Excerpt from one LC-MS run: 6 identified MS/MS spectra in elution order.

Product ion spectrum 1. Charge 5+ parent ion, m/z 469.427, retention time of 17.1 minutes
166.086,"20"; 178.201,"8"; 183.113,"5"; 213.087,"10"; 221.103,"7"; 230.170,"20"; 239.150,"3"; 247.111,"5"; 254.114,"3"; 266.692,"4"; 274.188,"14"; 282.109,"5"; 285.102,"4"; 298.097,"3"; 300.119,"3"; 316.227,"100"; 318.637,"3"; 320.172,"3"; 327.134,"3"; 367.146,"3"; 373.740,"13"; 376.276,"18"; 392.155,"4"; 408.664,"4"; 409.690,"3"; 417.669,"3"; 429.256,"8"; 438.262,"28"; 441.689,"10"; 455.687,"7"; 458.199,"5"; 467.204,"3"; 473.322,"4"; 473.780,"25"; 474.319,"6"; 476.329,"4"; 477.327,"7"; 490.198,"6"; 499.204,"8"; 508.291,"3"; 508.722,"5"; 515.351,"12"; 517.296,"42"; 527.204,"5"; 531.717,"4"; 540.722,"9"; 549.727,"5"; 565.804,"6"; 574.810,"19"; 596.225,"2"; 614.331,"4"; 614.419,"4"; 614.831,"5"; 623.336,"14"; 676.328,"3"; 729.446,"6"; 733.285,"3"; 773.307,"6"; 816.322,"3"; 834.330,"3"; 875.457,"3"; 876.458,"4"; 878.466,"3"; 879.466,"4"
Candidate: VM[+15.9949]HTQC[+57.0215]HSTPDSAEDVRK[+229.1629]
Est. probability: 0.98
Next best: n/a
Modifications: oxidation on M2, carbamidomethylation on C6 and a TMT 6/10/11-plex tag on K18; Matched intensity: 72%
Annotated peaks:
166.086,"20" none; 178.201,"8" none; 183.113,"5" b2-CH4SO; 213.087,"10" internal PD; 221.103,"7" none; 230.170,"20" intact tag; 239.150,"3" none; 247.111,"5" b2; 254.114,"3" none; 266.692,"4" y2²⁺; 274.188,"14" none; 282.109,"5" internal PDS-H2O; 285.102,"4" internal M[+15.9949]H; 298.097,"3" internal C[+57.0215]H; 300.119,"3" internal PDS; 316.227,"100" y3²⁺; 318.637,"3" none; 320.172,"3" b3-CH4SO; 327.134,"3" none; 367.146,"3" none; 373.740,"13" y4²⁺; 376.276,"18" y1; 392.155,"4" none; 408.664,"4" none; 409.690,"3" none; 417.669,"3" none; 429.256,"8" y5-H2O²⁺; 438.262,"28" y5²⁺; 441.689,"10" none; 455.687,"7" b7²⁺; 458.199,"5" none; 467.204,"3" b4-H2O; 473.322,"4" none; 473.780,"25" y6²⁺; 474.319,"6" none; 476.329,"4" none; 477.327,"7" none; 490.198,"6" none; 499.204,"8" b8²⁺; 508.291,"3" y7-H2O²⁺; 508.722,"5" none; 515.351,"12" y2-NH3; 517.296,"42" y7²⁺; 527.204,"5" internal HTQC[+57.0215]; 531.717,"4" none; 540.722,"9" b9-H2O²⁺; 549.727,"5" b9²⁺; 565.804,"6" y8-H2O²⁺; 574.810,"19" y8²⁺; 596.225,"2" none; 614.331,"4" y9-H2O²⁺; 614.419,"4" y3-NH3; 614.831,"5" y9-H2O²⁺ iso1; 623.336,"14" y9²⁺; 676.328,"3" none; 729.446,"6" y4-NH3; 733.285,"3" none; 773.307,"6" b6; 816.322,"3" none; 834.330,"3" none; 875.457,"3" none; 876.458,"4" none; 878.466,"3" none; 879.466,"4" none

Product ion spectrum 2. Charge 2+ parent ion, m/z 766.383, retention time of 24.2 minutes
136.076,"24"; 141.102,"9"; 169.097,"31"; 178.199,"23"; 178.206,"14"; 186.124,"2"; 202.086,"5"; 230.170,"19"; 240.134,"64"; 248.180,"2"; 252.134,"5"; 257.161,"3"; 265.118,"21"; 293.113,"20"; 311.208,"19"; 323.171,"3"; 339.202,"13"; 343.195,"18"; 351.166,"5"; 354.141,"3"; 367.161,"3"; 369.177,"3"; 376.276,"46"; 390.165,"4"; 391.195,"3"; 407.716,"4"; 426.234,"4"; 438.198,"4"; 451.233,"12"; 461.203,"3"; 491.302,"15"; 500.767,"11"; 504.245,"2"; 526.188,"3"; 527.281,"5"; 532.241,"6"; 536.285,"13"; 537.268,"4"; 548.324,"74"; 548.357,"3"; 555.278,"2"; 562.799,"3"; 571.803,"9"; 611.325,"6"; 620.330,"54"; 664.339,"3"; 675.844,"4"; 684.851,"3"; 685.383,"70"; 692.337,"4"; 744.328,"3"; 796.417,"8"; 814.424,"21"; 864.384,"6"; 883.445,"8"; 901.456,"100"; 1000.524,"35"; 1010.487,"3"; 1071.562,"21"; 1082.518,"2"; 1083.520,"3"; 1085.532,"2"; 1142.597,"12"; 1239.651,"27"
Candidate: YEPAAVSEHGDK[+229.1629]
Est. probability: 0.99
Next best: n/a
Modifications: a TMT 6/10/11-plex tag on K12; Matched intensity: 84%
Annotated peaks:
136.076,"24" immonium Y; 141.102,"9" internal PA-CO; 169.097,"31" internal PA; 178.199,"23" none; 178.206,"14" none; 186.124,"2" none; 202.086,"5" none; 230.170,"19" intact tag; 240.134,"64" internal PAA; 248.180,"2" none; 252.134,"5" none; 257.161,"3" none; 265.118,"21" a2; 293.113,"20" b2; 311.208,"19" none; 323.171,"3" none; 339.202,"13" internal PAAV; 343.195,"18" none; 351.166,"5" none; 354.141,"3" internal SEH; 367.161,"3" none; 369.177,"3" internal EPAA; 376.276,"46" y1; 390.165,"4" b3; 391.195,"3" none; 407.716,"4" none; 426.234,"4" internal PAAVS; 438.198,"4" none; 451.233,"12" y6²⁺; 461.203,"3" b4; 491.302,"15" y2; 500.767,"11" y7²⁺; 504.245,"2" a5; 526.188,"3" none; 527.281,"5" y8-H2O²⁺; 532.241,"6" b5; 536.285,"13" y8²⁺; 537.268,"4" none; 548.324,"74" y3; 548.357,"3" none; 555.278,"2" internal PAAVSE; 562.799,"3" y9-H2O²⁺; 571.803,"9" y9²⁺; 611.325,"6" y10-H2O²⁺; 620.330,"54" y10²⁺; 664.339,"3" none; 675.844,"4" y11-H2O²⁺; 684.851,"3" y11²⁺; 685.383,"70" y4; 692.337,"4" none; 744.328,"3" none; 796.417,"8" y5-H2O; 814.424,"21" y5; 864.384,"6" none; 883.445,"8" y6-H2O; 901.456,"100" y6; 1000.524,"35" y7; 1010.487,"3" none; 1071.562,"21" y8; 1082.518,"2" none; 1083.520,"3" none; 1085.532,"2" none; 1142.597,"12" y9; 1239.651,"27" y10

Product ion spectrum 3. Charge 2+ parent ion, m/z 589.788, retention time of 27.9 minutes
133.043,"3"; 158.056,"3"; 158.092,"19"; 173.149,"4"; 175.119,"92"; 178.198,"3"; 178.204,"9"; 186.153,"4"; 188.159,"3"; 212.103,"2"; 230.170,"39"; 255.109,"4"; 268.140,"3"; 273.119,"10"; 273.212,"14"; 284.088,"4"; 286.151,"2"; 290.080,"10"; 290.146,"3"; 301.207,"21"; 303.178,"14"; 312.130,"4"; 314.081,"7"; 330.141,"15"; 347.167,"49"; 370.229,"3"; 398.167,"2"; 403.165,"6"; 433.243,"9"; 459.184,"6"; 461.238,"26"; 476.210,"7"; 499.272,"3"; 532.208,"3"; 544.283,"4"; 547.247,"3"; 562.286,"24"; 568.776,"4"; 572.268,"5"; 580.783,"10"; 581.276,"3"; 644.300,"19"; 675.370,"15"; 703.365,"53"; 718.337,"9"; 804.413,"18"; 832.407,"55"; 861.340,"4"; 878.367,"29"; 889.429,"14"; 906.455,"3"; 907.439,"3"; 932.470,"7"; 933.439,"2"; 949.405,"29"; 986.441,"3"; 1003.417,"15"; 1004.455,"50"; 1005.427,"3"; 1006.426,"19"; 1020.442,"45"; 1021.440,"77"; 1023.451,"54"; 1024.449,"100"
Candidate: [+229.1629]-AC[+57.0215]ELEGDR
Est. probability: 0.99
Next best: n/a
Modifications: a TMT 6/10/11-plex tag on the N-terminus and carbamidomethylation on C2; Matched intensity: 58%
Annotated peaks:
133.043,"3" immonium C(cam); 158.056,"3" none; 158.092,"19" y1-NH3; 173.149,"4" none; 175.119,"92" y1; 178.198,"3" none; 178.204,"9" none; 186.153,"4" none; 188.159,"3" none; 212.103,"2" none; 230.170,"39" intact tag; 255.109,"4" none; 268.140,"3" none; 273.119,"10" y2-NH3; 273.212,"14" a1; 284.088,"4" none; 286.151,"2" none; 290.080,"10" internal C[+57.0215]E; 290.146,"3" y2; 301.207,"21" b1; 303.178,"14" none; 312.130,"4" none; 314.081,"7" none; 330.141,"15" y3-NH3; 347.167,"49" y3; 370.229,"3" none; 398.167,"2" none; 403.165,"6" internal C[+57.0215]EL; 433.243,"9" a2; 459.184,"6" y4-NH3; 461.238,"26" b2; 476.210,"7" y4; 499.272,"3" none; 532.208,"3" internal C[+57.0215]ELE; 544.283,"4" none; 547.247,"3" none; 562.286,"24" a3; 568.776,"4" none; 572.268,"5" b3-H2O; 580.783,"10" parent-H2O²⁺; 581.276,"3" parent-NH3²⁺; 644.300,"19" none; 675.370,"15" a4; 703.365,"53" b4; 718.337,"9" y6; 804.413,"18" a5; 832.407,"55" b5; 861.340,"4" y7-NH3; 878.367,"29" y7; 889.429,"14" b6; 906.455,"3" none; 907.439,"3" none; 932.470,"7" none; 933.439,"2" none; 949.405,"29" none; 986.441,"3" b7-H2O; 1003.417,"15" none; 1004.455,"50" b7; 1005.427,"3" none; 1006.426,"19" none; 1020.442,"45" none; 1021.440,"77" none; 1023.451,"54" none; 1024.449,"100" none

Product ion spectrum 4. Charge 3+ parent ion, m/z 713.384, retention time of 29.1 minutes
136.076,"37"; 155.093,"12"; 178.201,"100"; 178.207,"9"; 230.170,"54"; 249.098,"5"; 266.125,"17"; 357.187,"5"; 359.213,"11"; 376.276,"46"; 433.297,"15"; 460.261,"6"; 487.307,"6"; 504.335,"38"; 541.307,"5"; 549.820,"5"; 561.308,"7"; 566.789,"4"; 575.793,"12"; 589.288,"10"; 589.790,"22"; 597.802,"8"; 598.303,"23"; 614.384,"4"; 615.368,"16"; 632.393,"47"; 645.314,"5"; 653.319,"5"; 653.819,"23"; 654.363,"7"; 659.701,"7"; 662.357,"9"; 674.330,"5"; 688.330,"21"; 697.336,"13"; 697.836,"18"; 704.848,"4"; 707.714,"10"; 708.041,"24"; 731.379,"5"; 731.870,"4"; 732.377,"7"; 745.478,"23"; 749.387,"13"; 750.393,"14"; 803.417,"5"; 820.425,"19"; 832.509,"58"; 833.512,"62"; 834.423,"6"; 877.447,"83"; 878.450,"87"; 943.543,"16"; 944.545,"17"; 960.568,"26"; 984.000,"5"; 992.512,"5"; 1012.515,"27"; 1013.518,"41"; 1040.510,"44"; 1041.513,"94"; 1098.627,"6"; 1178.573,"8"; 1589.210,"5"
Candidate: [+229.1629]-ETTTSAGYHQSIQQK[+229.1629] via the M+1 peak
Est. probability: 0.99
Next best: n/a
Modifications: a TMT 6/10/11-plex tag on the N-terminus and a TMT 6/10/11-plex tag on K15; Matched intensity: 73%
Annotated peaks:
136.076,"37" immonium Y; 155.093,"12" none; 178.201,"100" none; 178.207,"9" none; 230.170,"54" intact tag; 249.098,"5" none; 266.125,"17" internal HQ; 357.187,"5" none; 359.213,"11" b1; 376.276,"46" y1; 433.297,"15" none; 460.261,"6" b2; 487.307,"6" y2-NH3; 504.335,"38" y2; 541.307,"5" none; 549.820,"5" none; 561.308,"7" b3; 566.789,"4" none; 575.793,"12" none; 589.288,"10" b9²⁺; 589.790,"22" b9²⁺ iso1; 597.802,"8" none; 598.303,"23" none; 614.384,"4" y3-H2O; 615.368,"16" y3-NH3; 632.393,"47" y3; 645.314,"5" none; 653.319,"5" b10²⁺; 653.819,"23" b10²⁺ iso1; 654.363,"7" none; 659.701,"7" none; 662.357,"9" b4; 674.330,"5" none; 688.330,"21" none; 697.336,"13" none; 697.836,"18" none; 704.848,"4" none; 707.714,"10" none; 708.041,"24" none; 731.379,"5" b5-H2O; 731.870,"4" none; 732.377,"7" b5-H2O iso1; 745.478,"23" y4; 749.387,"13" b5; 750.393,"14" b5 iso1; 803.417,"5" none; 820.425,"19" b6; 832.509,"58" y5; 833.512,"62" y5 iso1; 834.423,"6" none; 877.447,"83" b7; 878.450,"87" b7 iso1; 943.543,"16" y6-NH3; 944.545,"17" y6-NH3 iso1; 960.568,"26" y6; 984.000,"5" none; 992.512,"5" none; 1012.515,"27" a8; 1013.518,"41" a8 iso1; 1040.510,"44" b8; 1041.513,"94" b8 iso1; 1098.627,"6" none; 1178.573,"8" none; 1589.210,"5" none

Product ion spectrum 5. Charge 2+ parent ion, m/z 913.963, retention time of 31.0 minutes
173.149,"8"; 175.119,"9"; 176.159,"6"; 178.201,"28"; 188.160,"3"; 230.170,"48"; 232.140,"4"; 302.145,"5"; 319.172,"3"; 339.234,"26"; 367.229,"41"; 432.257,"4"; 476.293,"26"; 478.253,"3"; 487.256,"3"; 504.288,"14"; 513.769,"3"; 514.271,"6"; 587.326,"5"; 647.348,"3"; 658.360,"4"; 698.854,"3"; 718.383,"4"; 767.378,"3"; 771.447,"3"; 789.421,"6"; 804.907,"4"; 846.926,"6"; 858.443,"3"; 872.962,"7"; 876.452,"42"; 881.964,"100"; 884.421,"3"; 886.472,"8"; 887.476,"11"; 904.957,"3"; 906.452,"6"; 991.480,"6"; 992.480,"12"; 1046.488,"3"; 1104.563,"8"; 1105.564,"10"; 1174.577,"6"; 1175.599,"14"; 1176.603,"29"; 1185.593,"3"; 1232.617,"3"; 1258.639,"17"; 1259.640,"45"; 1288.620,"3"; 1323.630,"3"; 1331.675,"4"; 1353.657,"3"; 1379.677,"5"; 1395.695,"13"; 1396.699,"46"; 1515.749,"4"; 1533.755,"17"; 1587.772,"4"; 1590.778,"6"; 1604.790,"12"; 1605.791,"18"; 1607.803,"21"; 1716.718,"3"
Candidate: [+229.1629]-HHM[+15.9949]ALDSAASQLSGR via the M+1 peak
Est. probability: 0.99
Next best: n/a
Modifications: a TMT 6/10/11-plex tag on the N-terminus and oxidation on M3; Matched intensity: 60%
Annotated peaks:
173.149,"8" none; 175.119,"9" y1; 176.159,"6" none; 178.201,"28" none; 188.160,"3" none; 230.170,"48" intact tag; 232.140,"4" y2; 302.145,"5" y3-NH3; 319.172,"3" y3; 339.234,"26" a1; 367.229,"41" b1; 432.257,"4" y4; 476.293,"26" a2; 478.253,"3" none; 487.256,"3" none; 504.288,"14" b2; 513.769,"3" none; 514.271,"6" none; 587.326,"5" b3-CH4SO; 647.348,"3" y6; 658.360,"4" b4-CH4SO; 698.854,"3" none; 718.383,"4" y7; 767.378,"3" none; 771.447,"3" b5-CH4SO; 789.421,"6" y8; 804.907,"4" none; 846.926,"6" none; 858.443,"3" y9-H2O; 872.962,"7" none; 876.452,"42" y9; 881.964,"100" none; 884.421,"3" none; 886.472,"8" b6-CH4SO; 887.476,"11" b6-CH4SO iso1; 904.957,"3" none; 906.452,"6" none; 991.480,"6" y10; 992.480,"12" y10 iso1; 1046.488,"3" none; 1104.563,"8" y11; 1105.564,"10" y11 iso1; 1174.577,"6" none; 1175.599,"14" y12; 1176.603,"29" y12 iso1; 1185.593,"3" none; 1232.617,"3" none; 1258.639,"17" y13-CH4SO; 1259.640,"45" y13-CH4SO iso1; 1288.620,"3" none; 1323.630,"3" none; 1331.675,"4" none; 1353.657,"3" none; 1379.677,"5" none; 1395.695,"13" y14-CH4SO; 1396.699,"46" y14-CH4SO iso1; 1515.749,"4" none; 1533.755,"17" none; 1587.772,"4" none; 1590.778,"6" none; 1604.790,"12" none; 1605.791,"18" none; 1607.803,"21" none; 1716.718,"3" none

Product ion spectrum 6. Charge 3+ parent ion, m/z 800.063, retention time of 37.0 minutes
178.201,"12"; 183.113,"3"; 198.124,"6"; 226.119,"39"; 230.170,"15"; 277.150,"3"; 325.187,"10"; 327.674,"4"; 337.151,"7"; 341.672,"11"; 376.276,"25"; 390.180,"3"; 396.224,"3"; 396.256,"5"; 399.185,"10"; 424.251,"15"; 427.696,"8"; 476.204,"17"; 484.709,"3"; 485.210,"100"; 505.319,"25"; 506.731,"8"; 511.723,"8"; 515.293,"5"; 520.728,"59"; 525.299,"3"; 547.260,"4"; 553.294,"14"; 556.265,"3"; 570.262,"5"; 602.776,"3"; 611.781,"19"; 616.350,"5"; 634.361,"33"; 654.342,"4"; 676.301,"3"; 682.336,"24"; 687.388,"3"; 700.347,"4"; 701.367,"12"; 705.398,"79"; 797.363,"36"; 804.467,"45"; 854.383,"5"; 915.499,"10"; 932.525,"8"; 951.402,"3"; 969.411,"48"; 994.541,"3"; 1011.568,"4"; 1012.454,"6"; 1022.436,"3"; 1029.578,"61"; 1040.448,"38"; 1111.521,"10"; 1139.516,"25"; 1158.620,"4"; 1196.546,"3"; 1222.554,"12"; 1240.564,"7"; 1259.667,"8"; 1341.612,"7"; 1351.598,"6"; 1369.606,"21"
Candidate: [+229.1629]-GHEEN[+0.9840]GDAVTEPQVAEEK[+229.1629]
Est. probability: 0.99
Next best: n/a
Modifications: a TMT 6/10/11-plex tag on the N-terminus, deamidation on N5 and a TMT 6/10/11-plex tag on K18; Matched intensity: 93%
Annotated peaks:
178.201,"12" none; 183.113,"3" none; 198.124,"6" internal PQ-CO; 226.119,"39" internal PQ; 230.170,"15" intact tag; 277.150,"3" b3²⁺; 325.187,"10" internal PQV; 327.674,"4" none; 337.151,"7" none; 341.672,"11" b4²⁺; 376.276,"25" y1; 390.180,"3" b5-H2O²⁺; 396.224,"3" internal PQVA; 396.256,"5" a2; 399.185,"10" b5²⁺; 424.251,"15" b2; 427.696,"8" b6²⁺; 476.204,"17" b7-H2O²⁺; 484.709,"3" none; 485.210,"100" b7²⁺; 505.319,"25" y2; 506.731,"8" none; 511.723,"8" b8-H2O²⁺; 515.293,"5" y7²⁺; 520.728,"59" b8²⁺; 525.299,"3" a3; 547.260,"4" none; 553.294,"14" b3; 556.265,"3" none; 570.262,"5" b9²⁺; 602.776,"3" none; 611.781,"19" b10-H2O²⁺; 616.350,"5" y3-H2O; 634.361,"33" y3; 654.342,"4" a4; 676.301,"3" b11-H2O²⁺; 682.336,"24" b4; 687.388,"3" y4-H2O; 700.347,"4" none; 701.367,"12" none; 705.398,"79" y4; 797.363,"36" b5; 804.467,"45" y5; 854.383,"5" b6; 915.499,"10" y6-NH3; 932.525,"8" y6; 951.402,"3" b7-H2O; 969.411,"48" b7; 994.541,"3" none; 1011.568,"4" y7-H2O; 1012.454,"6" a8; 1022.436,"3" b8-H2O; 1029.578,"61" y7; 1040.448,"38" b8; 1111.521,"10" a9; 1139.516,"25" b9; 1158.620,"4" y8; 1196.546,"3" none; 1222.554,"12" b10-H2O; 1240.564,"7" b10; 1259.667,"8" y9; 1341.612,"7" a11; 1351.598,"6" b11-H2O; 1369.606,"21" b11

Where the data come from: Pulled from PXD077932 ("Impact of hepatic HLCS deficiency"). Origin (species): Mus musculus. Sample details: run type: fraction series; material: liver; genotype: Hlcs floxed; time: 24 h fasted; tmt mix: eGFP-injected control and iCre-injected Hlcs liver knockout; fraction: 16. Peptides were generated by digestion with trypsin. Which instrument and fragmentation? Orbitrap Fusion Lumos and HCD.